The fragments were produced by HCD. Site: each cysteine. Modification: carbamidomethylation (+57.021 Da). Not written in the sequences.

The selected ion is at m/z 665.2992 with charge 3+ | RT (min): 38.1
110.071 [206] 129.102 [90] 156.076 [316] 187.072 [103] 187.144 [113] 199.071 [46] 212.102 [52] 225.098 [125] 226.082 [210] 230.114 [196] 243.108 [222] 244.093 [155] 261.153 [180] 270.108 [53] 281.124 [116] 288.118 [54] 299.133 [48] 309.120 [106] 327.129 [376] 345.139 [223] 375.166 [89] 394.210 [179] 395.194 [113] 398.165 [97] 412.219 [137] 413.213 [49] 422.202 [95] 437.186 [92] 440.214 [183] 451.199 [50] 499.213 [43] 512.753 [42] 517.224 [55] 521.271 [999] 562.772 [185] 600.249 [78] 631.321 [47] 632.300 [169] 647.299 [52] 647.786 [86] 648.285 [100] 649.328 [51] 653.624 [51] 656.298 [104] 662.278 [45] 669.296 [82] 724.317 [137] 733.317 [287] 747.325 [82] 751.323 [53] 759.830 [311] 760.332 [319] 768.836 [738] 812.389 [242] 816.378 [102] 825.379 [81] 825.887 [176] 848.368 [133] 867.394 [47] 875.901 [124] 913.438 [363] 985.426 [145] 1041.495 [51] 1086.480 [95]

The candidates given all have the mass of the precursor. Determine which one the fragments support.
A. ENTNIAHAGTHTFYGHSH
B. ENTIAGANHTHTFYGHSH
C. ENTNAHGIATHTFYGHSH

ENTIAGANHTHTFYGHSH, listed as B. How many b and y ions does each candidate match? 12 for A, 15 for B and 12 for C.

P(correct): 0.99
Explained peaks: immonium H 110.071 | y1 156.076 | y2-H2O 225.098 | b2-H2O 226.082 | y2 243.108 | b2 244.093 | b3-H2O 327.129 | b3 345.139 | y4 437.186 | b4-H2O 440.214 | y5 600.249 | y11++ 669.296 | y13-H2O++ 724.317 | y13++ 733.317 | y6 747.325 | y14-H2O++ 759.830 | y14-NH3++ 760.332 | y14++ 768.836 | y15-H2O++ 816.378 | y15++ 825.379 | y7 848.368 | b16-H2O++ 867.394 | y16++ 875.901 | y8 985.426 | y9 1086.480